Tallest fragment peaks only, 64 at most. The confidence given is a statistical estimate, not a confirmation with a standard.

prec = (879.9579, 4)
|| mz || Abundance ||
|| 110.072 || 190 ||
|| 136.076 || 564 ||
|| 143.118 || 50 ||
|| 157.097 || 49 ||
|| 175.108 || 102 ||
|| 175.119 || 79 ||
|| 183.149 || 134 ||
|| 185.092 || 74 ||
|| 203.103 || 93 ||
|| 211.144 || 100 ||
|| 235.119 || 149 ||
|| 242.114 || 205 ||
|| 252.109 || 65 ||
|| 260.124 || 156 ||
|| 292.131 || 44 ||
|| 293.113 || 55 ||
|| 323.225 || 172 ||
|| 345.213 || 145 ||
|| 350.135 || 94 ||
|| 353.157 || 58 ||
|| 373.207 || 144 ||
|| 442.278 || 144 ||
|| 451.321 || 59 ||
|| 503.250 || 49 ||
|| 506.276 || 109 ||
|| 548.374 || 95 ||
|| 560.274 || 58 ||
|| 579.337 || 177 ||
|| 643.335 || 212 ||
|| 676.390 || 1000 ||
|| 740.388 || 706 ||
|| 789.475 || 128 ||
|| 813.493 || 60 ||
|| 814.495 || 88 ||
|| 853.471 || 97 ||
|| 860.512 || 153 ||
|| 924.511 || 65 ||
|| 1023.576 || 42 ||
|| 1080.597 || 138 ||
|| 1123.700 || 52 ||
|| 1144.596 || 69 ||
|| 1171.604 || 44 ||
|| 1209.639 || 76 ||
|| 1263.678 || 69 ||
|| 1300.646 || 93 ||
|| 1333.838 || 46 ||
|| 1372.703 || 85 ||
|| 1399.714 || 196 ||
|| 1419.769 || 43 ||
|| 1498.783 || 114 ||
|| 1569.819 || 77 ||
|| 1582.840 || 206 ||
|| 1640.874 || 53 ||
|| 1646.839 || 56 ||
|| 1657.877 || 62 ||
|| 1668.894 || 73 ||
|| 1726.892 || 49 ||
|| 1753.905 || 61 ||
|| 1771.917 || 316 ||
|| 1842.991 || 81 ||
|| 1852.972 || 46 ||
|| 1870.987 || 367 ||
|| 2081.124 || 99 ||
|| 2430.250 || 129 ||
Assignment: [TMTpro]-TTGIVLDSGDGVTHNVPIYEGYALPHAIM[Oxidation]R
Match probability: 90%
Other contenders: none close
Modifications: a TMTpro tag on the N-terminus and oxidation on M29
Formula: C150[13C]7H247N39[15N]2O48S
Theoretical neutral mass: 3515.8043 Da
Precursor error: -0.5 ppm
Share of listed intensity explained: 68%
Backbone bonds with an ion: 14 of 29
Peak annotations: 175.119 -> y1, 506.276 -> y4, 643.335 -> y5, 740.388 -> y6, 853.471 -> y7, 924.511 -> y8, 1144.596 -> y10, 1646.839 -> y14, 1263.678 -> b10, 1419.769 -> b12, 1657.877 -> b14, 1771.917 -> b15, 1870.987 -> b16, 2081.124 -> b18, 2430.250 -> b21, 442.278 -> y4-CH4SO, 579.337 -> y5-CH4SO, 676.390 -> y6-CH4SO, 789.475 -> y7-CH4SO, 860.512 -> y8-CH4SO, 1023.576 -> y9-CH4SO, 1080.597 -> y10-CH4SO, 1209.639 -> y11-CH4SO, 1372.703 -> y12-CH4SO, 1582.840 -> y14-CH4SO, 1753.905 -> b15-H2O, 1852.972 -> b16-H2O, 1842.991 -> a16, 292.131 -> GYA internal, 350.135 -> YEG internal, 353.157 -> THN internal, 503.250 -> PIYE internal, 560.274 -> PIYEG internal, 110.072 -> immonium H, 136.076 -> immonium Y

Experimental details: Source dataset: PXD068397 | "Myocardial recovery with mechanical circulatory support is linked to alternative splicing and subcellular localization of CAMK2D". Derived from Homo sapiens. Digestion enzyme: trypsin. Measured on Q Exactive HF-X. Charge deconvolution was applied to those fragments whose charge was readable.